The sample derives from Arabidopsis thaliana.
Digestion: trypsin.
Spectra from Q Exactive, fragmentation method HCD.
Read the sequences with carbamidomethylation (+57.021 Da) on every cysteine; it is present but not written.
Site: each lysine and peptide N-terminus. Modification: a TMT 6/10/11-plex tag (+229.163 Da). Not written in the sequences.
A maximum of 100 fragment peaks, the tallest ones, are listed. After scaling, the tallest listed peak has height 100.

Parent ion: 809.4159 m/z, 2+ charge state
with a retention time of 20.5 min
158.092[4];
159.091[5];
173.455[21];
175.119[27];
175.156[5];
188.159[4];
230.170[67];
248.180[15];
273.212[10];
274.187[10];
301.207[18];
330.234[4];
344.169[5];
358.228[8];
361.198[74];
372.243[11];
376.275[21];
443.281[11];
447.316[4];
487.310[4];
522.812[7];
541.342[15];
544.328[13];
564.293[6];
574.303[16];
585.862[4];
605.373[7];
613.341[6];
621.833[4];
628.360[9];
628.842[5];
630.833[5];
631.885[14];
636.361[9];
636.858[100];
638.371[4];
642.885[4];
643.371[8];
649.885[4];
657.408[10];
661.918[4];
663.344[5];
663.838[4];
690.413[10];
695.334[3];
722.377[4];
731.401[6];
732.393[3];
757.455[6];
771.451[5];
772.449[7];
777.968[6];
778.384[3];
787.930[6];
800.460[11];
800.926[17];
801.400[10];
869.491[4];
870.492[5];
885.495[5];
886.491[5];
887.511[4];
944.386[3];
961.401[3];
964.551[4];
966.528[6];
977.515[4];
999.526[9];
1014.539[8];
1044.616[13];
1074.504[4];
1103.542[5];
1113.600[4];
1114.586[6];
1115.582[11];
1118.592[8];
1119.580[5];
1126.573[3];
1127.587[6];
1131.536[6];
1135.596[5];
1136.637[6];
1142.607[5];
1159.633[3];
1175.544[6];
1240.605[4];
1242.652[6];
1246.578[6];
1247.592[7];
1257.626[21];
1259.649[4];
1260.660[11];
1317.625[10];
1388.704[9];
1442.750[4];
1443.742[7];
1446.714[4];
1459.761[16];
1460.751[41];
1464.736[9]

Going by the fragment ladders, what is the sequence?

The neutral mass calculated from the precursor m/z 809.4159 and charge 2+ is 1616.817 Da.

From the C-terminus, the y series, with water plus one proton (19.018) as its origin:
y1 175.119: +156.101 = R
y2 361.198: +186.079 = W
y 961.401: +600.203 = a gap (residues unknown)
y 1074.504: +113.103 = L/I
y 1175.544: +101.040 = T
y 1246.578: +71.034 = A
y 1317.625: +71.047 = A
Delta (MH+ - last y): 300.20 = A with the terminal +229.16

From the N-terminus, the b series, with one proton (1.007) as its origin:
b1 301.207: +300.200 = A with the terminal +229.16
b2 372.243: +71.036 = A
b3 443.281: +71.038 = A
b4 544.328: +101.047 = T
b5 657.408: +113.080 = L/I
b6 771.451: +114.043 = N
b7 885.495: +114.044 = N
b8 1014.539: +129.044 = E
b9 1142.607: +128.068 = Q
b10 1257.626: +115.019 = D
Taking water and the last b ion from MH+ leaves 342.19 = possibly R + W

This spectrum was matched to AAATLNNEQDWR, which has a computed mass of 1616.811 Da. These steps cannot tell L from I.

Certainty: 99%
Fragment matches: 158.092: y1-NH3 | 159.091: W immonium | 175.119: y1 | 230.170: tag ion | 273.212: a1 | 301.207: b1 | 344.169: y2-NH3 | 361.198: y2 | 372.243: b2 | 443.281: b3 | 544.328: b4 | 657.408: b5 | 771.451: b6 | 885.495: b7 | 886.491: b7 isotope | 944.386: y7-NH3 | 961.401: y7 | 1014.539: b8 | 1074.504: y8 | 1142.607: b9 | 1175.544: y9 | 1240.605: b10-NH3 | 1246.578: y10 | 1247.592: y10 isotope | 1257.626: b10 | 1317.625: y11